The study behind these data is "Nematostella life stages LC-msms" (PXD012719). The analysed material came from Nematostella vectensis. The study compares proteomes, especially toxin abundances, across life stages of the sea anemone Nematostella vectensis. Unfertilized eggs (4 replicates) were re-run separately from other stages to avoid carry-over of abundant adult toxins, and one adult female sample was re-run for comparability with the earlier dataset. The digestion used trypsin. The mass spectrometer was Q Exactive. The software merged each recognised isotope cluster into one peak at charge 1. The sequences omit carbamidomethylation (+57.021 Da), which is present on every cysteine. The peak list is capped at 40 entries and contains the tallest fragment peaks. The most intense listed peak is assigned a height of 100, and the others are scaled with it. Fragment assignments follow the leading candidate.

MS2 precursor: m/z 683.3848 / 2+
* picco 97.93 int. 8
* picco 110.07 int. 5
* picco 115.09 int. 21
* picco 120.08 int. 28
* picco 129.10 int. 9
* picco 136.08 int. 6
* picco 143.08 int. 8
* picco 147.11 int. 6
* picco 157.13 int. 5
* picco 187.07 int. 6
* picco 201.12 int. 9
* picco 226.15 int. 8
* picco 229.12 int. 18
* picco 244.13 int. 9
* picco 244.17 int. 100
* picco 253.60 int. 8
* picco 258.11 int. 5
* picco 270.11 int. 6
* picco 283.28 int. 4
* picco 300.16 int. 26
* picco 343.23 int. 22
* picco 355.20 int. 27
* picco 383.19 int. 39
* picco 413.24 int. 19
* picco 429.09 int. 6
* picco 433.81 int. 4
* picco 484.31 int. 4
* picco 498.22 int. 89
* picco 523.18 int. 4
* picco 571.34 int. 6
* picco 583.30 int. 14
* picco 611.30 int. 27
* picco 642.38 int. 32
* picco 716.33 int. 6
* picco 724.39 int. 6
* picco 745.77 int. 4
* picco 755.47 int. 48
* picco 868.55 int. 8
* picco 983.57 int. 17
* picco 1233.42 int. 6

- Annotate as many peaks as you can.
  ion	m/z
y_1-H2O	129.10
y_1	147.11
int(LD-CO)	201.12
y_2-H2O	226.15
int(LD)	229.12
y_2	244.17
b_3	270.11
int(ALD)	300.16
y_3	343.23
a_4	355.20
b_4	383.19
int(ALDI)	413.24
b_5	498.22
y_5	571.34
a_6	583.30
b_6	611.30
y_6	642.38
b_7	724.39
y_7	755.47
y_8	868.55
y_9	983.57

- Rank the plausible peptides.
  #1 (-17.03)-QSALDILAEVVPK, probability 0.99